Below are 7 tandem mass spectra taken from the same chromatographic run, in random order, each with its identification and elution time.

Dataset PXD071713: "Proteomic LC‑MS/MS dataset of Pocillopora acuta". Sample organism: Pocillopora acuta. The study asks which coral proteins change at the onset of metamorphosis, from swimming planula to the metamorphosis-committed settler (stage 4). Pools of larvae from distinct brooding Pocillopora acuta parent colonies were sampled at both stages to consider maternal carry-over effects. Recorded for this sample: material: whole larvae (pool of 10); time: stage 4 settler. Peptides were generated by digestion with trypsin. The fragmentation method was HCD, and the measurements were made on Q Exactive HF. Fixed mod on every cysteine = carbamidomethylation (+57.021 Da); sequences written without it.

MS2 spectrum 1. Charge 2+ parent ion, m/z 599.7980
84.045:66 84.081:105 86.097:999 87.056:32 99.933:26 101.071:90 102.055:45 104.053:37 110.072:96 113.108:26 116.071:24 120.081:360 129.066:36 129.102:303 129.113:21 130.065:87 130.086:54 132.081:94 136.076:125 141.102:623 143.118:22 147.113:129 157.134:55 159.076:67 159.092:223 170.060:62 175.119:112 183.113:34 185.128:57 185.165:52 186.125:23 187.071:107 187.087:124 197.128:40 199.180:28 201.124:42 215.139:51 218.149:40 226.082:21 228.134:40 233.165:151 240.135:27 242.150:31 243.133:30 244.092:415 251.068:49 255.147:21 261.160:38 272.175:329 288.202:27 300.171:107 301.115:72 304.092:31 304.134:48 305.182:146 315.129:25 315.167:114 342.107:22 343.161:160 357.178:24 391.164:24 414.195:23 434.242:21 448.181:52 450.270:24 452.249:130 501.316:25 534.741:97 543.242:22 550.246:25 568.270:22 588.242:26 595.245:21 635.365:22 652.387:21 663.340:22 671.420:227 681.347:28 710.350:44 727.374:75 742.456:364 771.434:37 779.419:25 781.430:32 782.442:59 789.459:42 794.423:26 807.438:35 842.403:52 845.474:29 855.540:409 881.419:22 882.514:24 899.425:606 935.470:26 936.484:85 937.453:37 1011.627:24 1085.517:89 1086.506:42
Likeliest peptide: LWGDQFFSAK [99%]
Ion assignments: 84.045 (imm(Q-NH3)) | 84.081 (imm(K-NH3)) | 86.097 (imm(L/I)) | 101.071 (imm(Q)) | 120.081 (imm(F)) | 129.102 (y_1-H2O) | 130.086 (y_1-NH3) | 147.113 (y_1) | 159.092 (imm(W)) | 201.124 (y_2-NH3) | 218.149 (y_2) | 272.175 (a_2) | 300.171 (b_2) | 301.115 (internal-GDQ) | 305.182 (y_3) | 391.164 (internal-DQF) | 434.242 (y_4-H2O) | 448.181 (internal-GDQF) | 452.249 (y_4) | 534.741 (y_9-NH3++) | 710.350 (y_6-NH3) | 727.374 (y_6) | 842.403 (y_7) | 881.419 (y_8-H2O) | 899.425 (y_8)
Apparently also in the isolation window: DAGVIAGLNVLR (2+, m/z 599.35): 175.119 (y_1) | 187.071 (b_2) | 244.092 (b_3) | 288.202 (y_2) | 343.161 (b_4) | 501.316 (y_4) | 671.420 (y_6) | 742.456 (y_7) | 855.540 (y_8) | 1011.627 (y_10)
Recorded at 38.4 min

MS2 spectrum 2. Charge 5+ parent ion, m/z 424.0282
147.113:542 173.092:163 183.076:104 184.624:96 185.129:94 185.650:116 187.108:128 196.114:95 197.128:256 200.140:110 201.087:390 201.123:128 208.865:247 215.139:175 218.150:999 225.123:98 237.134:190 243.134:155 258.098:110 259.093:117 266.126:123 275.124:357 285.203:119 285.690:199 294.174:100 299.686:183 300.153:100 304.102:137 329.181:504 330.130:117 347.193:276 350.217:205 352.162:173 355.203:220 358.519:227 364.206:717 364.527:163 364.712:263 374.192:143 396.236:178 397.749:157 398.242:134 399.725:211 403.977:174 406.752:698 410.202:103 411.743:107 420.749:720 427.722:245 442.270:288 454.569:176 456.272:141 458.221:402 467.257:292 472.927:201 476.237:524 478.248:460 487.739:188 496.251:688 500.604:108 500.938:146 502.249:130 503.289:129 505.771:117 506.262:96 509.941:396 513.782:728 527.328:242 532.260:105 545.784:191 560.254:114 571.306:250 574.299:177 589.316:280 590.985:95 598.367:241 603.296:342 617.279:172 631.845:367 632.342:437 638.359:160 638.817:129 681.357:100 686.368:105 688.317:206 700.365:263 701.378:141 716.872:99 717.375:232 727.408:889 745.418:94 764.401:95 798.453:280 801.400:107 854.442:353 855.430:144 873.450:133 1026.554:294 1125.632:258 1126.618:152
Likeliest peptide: RKLEAELADVHHQLEEAK [99%]
Ion assignments: 147.113 (y_1) | 173.092 (internal-EA-CO) | 183.076 (internal-EA-H2O) | 185.129 (internal-LA) | 200.140 (y_2-H2O) | 201.087 (internal-EA) | 201.123 (y_2-NH3) | 215.139 (internal-LE-CO) | 218.150 (y_2) | 225.123 (internal-LE-H2O) | 237.134 (internal-VH) | 243.134 (internal-LE) | 259.093 (internal-EE) | 266.126 (internal-HQ) | 275.124 (internal-HH) | 285.203 (b_2) | 299.686 (b_5++) | 300.153 (internal-LAD) | 329.181 (y_3-H2O) | 330.130 (internal-EAE) | 347.193 (y_3) | 352.162 (internal-DVH) | 355.203 (b_6-H2O++) | 364.206 (b_6++) | 374.192 (internal-VHH) | 411.743 (b_7-H2O++) | 420.749 (b_7++) | 427.722 (y_7++) | 456.272 (b_8++) | 458.221 (y_4-H2O) | 467.257 (b_12+++) | 476.237 (y_4) | 487.739 (y_8-NH3++) | 496.251 (y_8++) | 502.249 (internal-VHHQ) | 509.941 (b_13+++) | 513.782 (b_9++) | 527.328 (b_4) | 545.784 (y_9++) | 571.306 (y_5-H2O) | 589.316 (y_5) | 598.367 (b_5) | 603.296 (y_10++) | 631.845 (b_11++) | 632.342 (b_11++ iso1) | 638.817 (y_11++) | 717.375 (y_6) | 727.408 (b_6) | 764.401 (b_13++) | 854.442 (y_7) | 1026.554 (b_9) | 1125.632 (b_10)
Recorded at 23.6 min

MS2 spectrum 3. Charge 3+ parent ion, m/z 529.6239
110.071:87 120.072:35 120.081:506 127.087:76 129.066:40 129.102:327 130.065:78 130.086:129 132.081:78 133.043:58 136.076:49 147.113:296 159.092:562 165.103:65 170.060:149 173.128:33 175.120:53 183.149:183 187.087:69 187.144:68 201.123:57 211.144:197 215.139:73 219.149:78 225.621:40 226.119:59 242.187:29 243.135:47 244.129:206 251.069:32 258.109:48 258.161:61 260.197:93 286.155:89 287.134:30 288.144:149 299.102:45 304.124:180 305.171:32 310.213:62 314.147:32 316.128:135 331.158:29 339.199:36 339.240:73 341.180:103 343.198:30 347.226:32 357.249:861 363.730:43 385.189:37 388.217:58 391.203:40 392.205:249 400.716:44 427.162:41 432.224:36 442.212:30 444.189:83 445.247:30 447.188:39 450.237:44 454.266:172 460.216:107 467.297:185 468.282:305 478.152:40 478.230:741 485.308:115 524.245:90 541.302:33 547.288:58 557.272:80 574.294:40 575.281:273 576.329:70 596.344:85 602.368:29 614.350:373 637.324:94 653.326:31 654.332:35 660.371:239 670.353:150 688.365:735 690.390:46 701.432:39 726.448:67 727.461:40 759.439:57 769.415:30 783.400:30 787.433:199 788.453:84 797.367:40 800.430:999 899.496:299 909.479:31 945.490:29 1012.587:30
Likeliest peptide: KDSFPLVWEQPLK [99%]
Ion assignments: 120.081 (imm(F)) | 129.102 (y_1-H2O) | 130.086 (y_1-NH3) | 147.113 (y_1) | 159.092 (imm(W)) | 183.149 (internal-PL-CO) | 211.144 (internal-PL) | 226.119 (b_2-H2O) | 242.187 (y_2-H2O) | 244.129 (b_2) | 258.109 (internal-EQ) | 258.161 (internal-VW-CO) | 260.197 (y_2) | 286.155 (internal-VW) | 288.144 (b_5++) | 310.213 (internal-PLV) | 316.128 (internal-WE) | 331.158 (b_3) | 339.240 (y_3-H2O) | 357.249 (y_3) | 392.205 (y_6-NH3++) | 400.716 (y_6++) | 444.189 (internal-WEQ) | 445.247 (internal-SFPL) | 447.188 (internal-DSFP) | 450.237 (a_4) | 460.216 (b_4-H2O) | 467.297 (y_4-H2O) | 468.282 (y_4-NH3) | 478.230 (b_4) | 485.308 (y_4) | 547.288 (a_5) | 557.272 (b_5-H2O) | 575.281 (b_5) | 596.344 (y_5-H2O) | 614.350 (y_5) | 660.371 (a_6) | 670.353 (b_6-H2O) | 688.365 (b_6) | 759.439 (a_7) | 783.400 (y_6-NH3) | 787.433 (b_7) | 800.430 (y_6) | 899.496 (y_7) | 1012.587 (y_8)
Recorded at 37.2 min

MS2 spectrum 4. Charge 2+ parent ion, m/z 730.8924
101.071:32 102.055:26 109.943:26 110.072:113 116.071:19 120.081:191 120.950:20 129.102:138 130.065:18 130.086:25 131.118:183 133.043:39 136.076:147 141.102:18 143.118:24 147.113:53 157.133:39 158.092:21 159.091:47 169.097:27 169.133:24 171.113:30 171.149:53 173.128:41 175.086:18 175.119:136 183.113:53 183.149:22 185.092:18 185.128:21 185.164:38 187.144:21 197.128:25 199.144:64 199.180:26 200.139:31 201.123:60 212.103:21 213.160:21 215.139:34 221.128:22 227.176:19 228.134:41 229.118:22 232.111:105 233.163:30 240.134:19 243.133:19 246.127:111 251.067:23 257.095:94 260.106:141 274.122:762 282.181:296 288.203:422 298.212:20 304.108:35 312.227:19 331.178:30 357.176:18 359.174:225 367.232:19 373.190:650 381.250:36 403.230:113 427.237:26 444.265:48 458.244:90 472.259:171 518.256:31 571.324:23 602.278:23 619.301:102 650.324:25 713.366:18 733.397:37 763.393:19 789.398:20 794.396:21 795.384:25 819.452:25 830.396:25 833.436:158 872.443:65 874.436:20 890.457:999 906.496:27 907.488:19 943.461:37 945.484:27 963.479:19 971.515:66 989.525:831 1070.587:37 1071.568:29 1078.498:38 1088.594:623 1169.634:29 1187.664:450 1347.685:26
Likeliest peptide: ICVVVGTITDDLR [99%]
Ion assignments: 133.043 (imm(C(cam))) | 158.092 (y_1-NH3) | 171.149 (internal-VV-CO) | 175.119 (y_1) | 187.144 (internal-TI-CO) | 197.128 (internal-TI-H2O) | 199.144 (internal-VV) | 201.123 (internal-DL-CO) | 215.139 (internal-TI) | 229.118 (internal-DL) | 232.111 (internal-CV-CO) | 246.127 (a_2) | 260.106 (internal-CV) | 274.122 (b_2) | 288.203 (y_2) | 298.212 (internal-VVV) | 359.174 (internal-CVV) | 373.190 (b_3) | 403.230 (y_3) | 444.265 (a_4) | 458.244 (internal-CVVV) | 472.259 (b_4) | 518.256 (y_4) | 571.324 (b_5) | 602.278 (y_5-NH3) | 619.301 (y_5) | 833.436 (y_7) | 872.443 (y_8-H2O) | 890.457 (y_8) | 971.515 (y_9-H2O) | 989.525 (y_9) | 1070.587 (y_10-H2O) | 1071.568 (y_10-NH3) | 1088.594 (y_10) | 1187.664 (y_11) | 1347.685 (y_12)
Recorded at 37.4 min

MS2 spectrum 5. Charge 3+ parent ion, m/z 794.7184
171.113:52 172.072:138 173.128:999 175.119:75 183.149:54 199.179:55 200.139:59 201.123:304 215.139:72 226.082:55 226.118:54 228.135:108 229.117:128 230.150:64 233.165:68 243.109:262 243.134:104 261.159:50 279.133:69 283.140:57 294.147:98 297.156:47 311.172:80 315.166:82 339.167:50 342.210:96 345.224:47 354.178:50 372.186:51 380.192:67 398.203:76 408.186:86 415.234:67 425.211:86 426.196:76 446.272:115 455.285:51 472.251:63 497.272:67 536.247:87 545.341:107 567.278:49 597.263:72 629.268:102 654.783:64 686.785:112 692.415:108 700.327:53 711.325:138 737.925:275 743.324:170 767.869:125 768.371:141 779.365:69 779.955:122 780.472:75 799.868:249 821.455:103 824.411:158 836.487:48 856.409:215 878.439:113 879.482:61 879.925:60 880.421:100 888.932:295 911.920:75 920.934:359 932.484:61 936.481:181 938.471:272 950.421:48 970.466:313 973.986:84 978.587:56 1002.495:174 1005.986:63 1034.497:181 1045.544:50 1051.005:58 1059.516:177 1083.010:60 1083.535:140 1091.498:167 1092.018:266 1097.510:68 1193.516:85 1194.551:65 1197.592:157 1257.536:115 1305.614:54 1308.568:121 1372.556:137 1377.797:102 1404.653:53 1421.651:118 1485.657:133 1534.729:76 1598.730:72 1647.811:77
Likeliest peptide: SLNGAVELLLGCFREEDGQM(+15.99)K [99%]
Ion assignments: 173.128 (a_2) | 201.123 (b_2) | 228.135 (internal-GAV) | 230.150 (y_2-CH4SO) | 243.109 (internal-NGA) | 294.147 (y_2) | 297.156 (b_3-H2O) | 315.166 (b_3) | 354.178 (b_4-H2O) | 372.186 (b_4) | 425.211 (b_5-H2O) | 426.196 (b_5-NH3) | 455.285 (internal-VELL) | 654.783 (y_11-CH4SO++) | 686.785 (y_11++) | 711.325 (y_12-CH4SO++) | 743.324 (y_12++) | 767.869 (y_13-CH4SO++) | 768.371 (y_13-CH4SO++ iso1) | 799.868 (y_13++) | 824.411 (y_14-CH4SO++) | 856.409 (y_14++) | 879.482 (b_9-H2O) | 888.932 (y_15-CH4SO++) | 911.920 (y_15-H2O++) | 920.934 (y_15++) | 938.471 (y_16-CH4SO++) | 970.466 (y_16++) | 973.986 (y_17-CH4SO++) | 1002.495 (y_18-CH4SO++) | 1005.986 (y_17++) | 1034.497 (y_18++) | 1083.010 (y_19-NH3++) | 1308.568 (y_11-CH4SO) | 1372.556 (y_11) | 1421.651 (y_12-CH4SO) | 1485.657 (y_12) | 1534.729 (y_13-CH4SO) | 1598.730 (y_13) | 1647.811 (y_14-CH4SO)
Recorded at 48.9 min

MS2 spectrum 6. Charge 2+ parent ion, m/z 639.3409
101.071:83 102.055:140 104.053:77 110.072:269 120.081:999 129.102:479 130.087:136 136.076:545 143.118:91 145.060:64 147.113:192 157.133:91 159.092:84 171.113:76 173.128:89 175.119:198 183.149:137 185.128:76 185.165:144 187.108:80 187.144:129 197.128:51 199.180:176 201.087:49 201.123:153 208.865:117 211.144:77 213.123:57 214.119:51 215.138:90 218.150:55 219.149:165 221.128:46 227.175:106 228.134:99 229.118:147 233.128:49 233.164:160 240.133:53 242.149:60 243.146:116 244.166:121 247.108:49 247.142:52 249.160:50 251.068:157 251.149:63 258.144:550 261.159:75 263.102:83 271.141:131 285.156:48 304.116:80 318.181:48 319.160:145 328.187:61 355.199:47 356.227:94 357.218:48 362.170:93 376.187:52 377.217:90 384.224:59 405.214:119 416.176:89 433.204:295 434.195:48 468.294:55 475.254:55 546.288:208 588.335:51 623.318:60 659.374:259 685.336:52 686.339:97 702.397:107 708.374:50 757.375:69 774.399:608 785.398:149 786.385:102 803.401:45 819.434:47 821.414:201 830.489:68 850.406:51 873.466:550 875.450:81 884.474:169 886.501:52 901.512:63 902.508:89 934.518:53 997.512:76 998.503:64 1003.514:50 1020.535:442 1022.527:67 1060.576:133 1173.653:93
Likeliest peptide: SGLFVDLLNGDK [99%]
Ion assignments: 120.081 (imm(F)) | 129.102 (y_1-H2O) | 130.087 (y_1-NH3) | 145.060 (b_2) | 147.113 (y_1) | 240.133 (b_3-H2O) | 258.144 (b_3) | 285.156 (internal-LNG) | 318.181 (internal-GLF) | 319.160 (y_3) | 328.187 (internal-VDL) | 362.170 (internal-FVD) | 377.217 (a_4) | 405.214 (b_4) | 416.176 (y_4-NH3) | 433.204 (y_4) | 475.254 (internal-LFVD) | 546.288 (y_5) | 659.374 (y_6) | 757.375 (y_7-NH3) | 774.399 (y_7) | 873.466 (y_8) | 1003.514 (y_9-NH3) | 1020.535 (y_9)
Recorded at 42.9 min

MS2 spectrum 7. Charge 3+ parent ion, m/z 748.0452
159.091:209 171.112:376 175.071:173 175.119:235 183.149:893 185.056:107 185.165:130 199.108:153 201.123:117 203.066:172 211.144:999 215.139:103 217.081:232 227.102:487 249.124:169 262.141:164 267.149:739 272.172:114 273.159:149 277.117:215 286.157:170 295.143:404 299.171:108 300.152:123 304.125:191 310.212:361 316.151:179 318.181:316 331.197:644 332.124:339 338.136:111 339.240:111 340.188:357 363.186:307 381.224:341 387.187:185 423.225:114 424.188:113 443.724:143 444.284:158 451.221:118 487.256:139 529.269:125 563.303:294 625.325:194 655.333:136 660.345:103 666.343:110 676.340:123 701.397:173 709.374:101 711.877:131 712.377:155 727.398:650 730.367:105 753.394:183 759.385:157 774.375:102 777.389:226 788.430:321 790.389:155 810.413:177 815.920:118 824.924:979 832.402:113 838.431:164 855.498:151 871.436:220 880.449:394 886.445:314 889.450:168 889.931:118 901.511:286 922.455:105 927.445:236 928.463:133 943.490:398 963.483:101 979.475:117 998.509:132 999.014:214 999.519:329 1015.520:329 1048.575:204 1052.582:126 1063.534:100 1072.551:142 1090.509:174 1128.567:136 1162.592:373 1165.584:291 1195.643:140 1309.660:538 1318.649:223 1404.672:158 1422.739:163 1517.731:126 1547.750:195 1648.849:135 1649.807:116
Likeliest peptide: GIFFEPEIFFCKPGELPSK [99%]
Ion assignments: 171.112 (b_2) | 318.181 (b_3) | 331.197 (y_3) | 340.188 (internal-PEI) | 424.188 (internal-FFE) | 444.284 (y_4) | 487.256 (internal-PEIF) | 655.333 (y_11++) | 711.877 (y_12++) | 712.377 (y_12++ iso1) | 727.398 (y_7) | 815.920 (y_14-H2O++) | 824.924 (y_14++) | 855.498 (y_8) | 880.449 (y_15-H2O++) | 889.450 (y_15++) | 998.509 (y_9-NH3) | 1015.520 (y_9) | 1162.592 (y_10) | 1309.660 (y_11) | 1422.739 (y_12) | 1648.849 (y_14)
Apparently also in the isolation window: DSFPLVWEQPLKGNTFELHWSITDK (4+, m/z 747.63): 203.066 (b_2) | 262.141 (y_2) | 363.186 (y_3) | 563.303 (y_5) | 886.445 (y_7) | 999.519 (y_8) | 1128.567 (y_9) | 1547.750 (y_13)
Recorded at 47.2 min